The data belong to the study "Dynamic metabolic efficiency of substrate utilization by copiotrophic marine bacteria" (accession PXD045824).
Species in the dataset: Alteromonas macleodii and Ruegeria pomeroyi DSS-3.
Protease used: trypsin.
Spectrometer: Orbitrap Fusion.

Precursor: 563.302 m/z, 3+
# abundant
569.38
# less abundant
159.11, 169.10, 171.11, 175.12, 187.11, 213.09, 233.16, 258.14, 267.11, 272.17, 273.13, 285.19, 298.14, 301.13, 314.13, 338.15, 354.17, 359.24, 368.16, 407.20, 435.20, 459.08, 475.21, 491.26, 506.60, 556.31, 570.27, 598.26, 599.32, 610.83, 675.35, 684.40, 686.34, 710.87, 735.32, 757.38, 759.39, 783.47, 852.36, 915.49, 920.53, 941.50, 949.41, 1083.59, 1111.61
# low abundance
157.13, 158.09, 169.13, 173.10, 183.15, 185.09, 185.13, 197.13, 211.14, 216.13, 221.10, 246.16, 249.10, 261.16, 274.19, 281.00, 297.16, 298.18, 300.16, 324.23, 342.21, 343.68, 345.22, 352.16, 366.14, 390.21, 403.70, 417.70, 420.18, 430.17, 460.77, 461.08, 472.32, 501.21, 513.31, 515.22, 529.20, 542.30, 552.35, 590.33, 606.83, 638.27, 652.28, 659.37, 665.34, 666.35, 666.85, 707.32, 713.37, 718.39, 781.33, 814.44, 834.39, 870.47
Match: AMLMRAC[Carbamidomethyl]DVRLPVR
Confidence in the match: moderate, 75%
Runners-up: none of these - very low, 25%
Peak assignments: 158.09 (y(1)-NH3); 175.12 (y(1)); 274.19 (y(2)); 417.70 (b(7)++); 475.21 (b(8)++); 757.38 (b(13)++); 834.39 (b(7)); 949.41 (b(8))